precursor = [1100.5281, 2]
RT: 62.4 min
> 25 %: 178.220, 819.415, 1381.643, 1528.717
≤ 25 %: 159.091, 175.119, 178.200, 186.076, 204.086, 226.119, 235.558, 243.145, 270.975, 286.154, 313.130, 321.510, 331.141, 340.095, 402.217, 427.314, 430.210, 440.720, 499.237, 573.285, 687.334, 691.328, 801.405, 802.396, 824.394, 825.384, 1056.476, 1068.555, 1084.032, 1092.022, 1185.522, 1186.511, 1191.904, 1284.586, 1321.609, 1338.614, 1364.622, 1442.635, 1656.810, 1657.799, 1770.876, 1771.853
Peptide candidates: {"GSWVNKFPVEMTHNHNFR": "99%"}
Mods: none
Theoretical neutral mass: 2199.0432 Da
Matched intensity: 68%
Cleavages seen: 12 of 17
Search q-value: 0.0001
Source protein: Heparin cofactor 2 (SERPIND1, F6XIG8)
Residues: 297-314
Stretches of unproven order: G1-W3, M11-T12, H15-F17
Ions assigned:
175.119	y1
573.285	y4
687.334	y5
824.394	y6
1056.476	y8
1185.522	y9
1284.586	y10
1381.643	y11
691.328	y11^2+
1528.717	y12
1656.810	y13
331.141	b3
430.210	b4
819.415	b7
1364.622	y11-17
313.130	b3-18
801.405	b7-18
802.396	b7-17
402.217	a4
1092.022	precursor-17^2+
243.145	internal NK
286.154	internal WV
159.091	immonium W

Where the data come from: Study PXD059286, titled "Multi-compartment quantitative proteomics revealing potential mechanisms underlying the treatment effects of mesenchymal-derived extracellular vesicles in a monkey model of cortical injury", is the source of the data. Sample: Macaca mulatta. The sample: material: depleted plasma; health: cortical injury of primary motor cortex; time: 14 days after injury (before second infusion). The protein sample was treated with trypsin for digestion. Mass spectrometer Orbitrap Fusion Lumos, fragmentation HCD.